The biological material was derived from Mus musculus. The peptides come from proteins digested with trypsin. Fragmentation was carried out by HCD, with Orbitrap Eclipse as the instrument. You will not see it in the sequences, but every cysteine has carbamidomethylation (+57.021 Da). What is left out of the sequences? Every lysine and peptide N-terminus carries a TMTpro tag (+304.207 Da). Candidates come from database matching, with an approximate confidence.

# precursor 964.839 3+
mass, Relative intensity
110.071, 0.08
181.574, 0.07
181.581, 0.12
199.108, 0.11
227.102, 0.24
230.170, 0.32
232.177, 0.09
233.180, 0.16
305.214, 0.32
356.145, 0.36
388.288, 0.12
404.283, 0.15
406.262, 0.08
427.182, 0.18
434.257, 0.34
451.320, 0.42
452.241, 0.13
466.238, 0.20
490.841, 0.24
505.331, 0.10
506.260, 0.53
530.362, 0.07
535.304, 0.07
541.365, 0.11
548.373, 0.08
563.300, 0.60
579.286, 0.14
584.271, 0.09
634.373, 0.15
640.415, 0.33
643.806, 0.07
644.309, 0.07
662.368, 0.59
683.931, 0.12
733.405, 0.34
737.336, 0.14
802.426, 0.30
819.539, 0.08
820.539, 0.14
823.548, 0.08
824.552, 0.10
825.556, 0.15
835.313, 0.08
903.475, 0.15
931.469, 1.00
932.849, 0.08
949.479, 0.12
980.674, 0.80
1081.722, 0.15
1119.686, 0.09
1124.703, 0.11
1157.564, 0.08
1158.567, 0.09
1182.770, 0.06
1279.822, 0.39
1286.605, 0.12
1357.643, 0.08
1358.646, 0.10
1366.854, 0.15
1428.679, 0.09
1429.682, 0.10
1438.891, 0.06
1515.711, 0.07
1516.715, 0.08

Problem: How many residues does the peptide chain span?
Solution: Number of residues: 18.

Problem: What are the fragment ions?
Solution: y1 (451.320) | y3 (980.674) | y3++ (490.841) | y4 (1081.722) | y4++ (541.365) | y5 (1182.770) | y6 (1279.822) | y6++ (640.415) | y7 (1366.854) | y7++ (683.931) | b1 (434.257) | b2 (563.300) | b3 (662.368) | b4 (733.405) | b5-H3PO4 (802.426) | b6-H3PO4 (931.469) | b8-H3PO4 (1157.564) | b9-H3PO4 (1286.605) | b10-H3PO4 (1357.643) | b11-H3PO4 (1428.679) | b12-H3PO4 (1515.711) | a1 (406.262) | a2 (535.304) | a3 (634.373) | internal PT (199.108) | internal EP (227.102) | internal EPE (356.145) | internal PEEA (427.182) | internal PK (530.362) | tag ion (305.214) | b8-H3PO4 isotope (1158.567) | b10-H3PO4 isotope (1358.646) | b11-H3PO4 isotope (1429.682) | b12-H3PO4 isotope (1516.715)

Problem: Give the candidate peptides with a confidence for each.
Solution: EEVAS[Phospho]EPEEAASPTTPKK
ID confidence: 99%
Also possible: none in contention

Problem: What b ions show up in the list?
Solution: b1, b2, b3 and b4.

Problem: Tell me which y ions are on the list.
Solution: y1, y3, y4, y5, y6 and y7.

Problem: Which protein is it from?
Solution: Nucleolar protein 56 (Nop56, Q9D6Z1), residues 532 to 549.

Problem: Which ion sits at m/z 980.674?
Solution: m/z 980.674 is y3: the last 3 residues (PKK), charge 1+.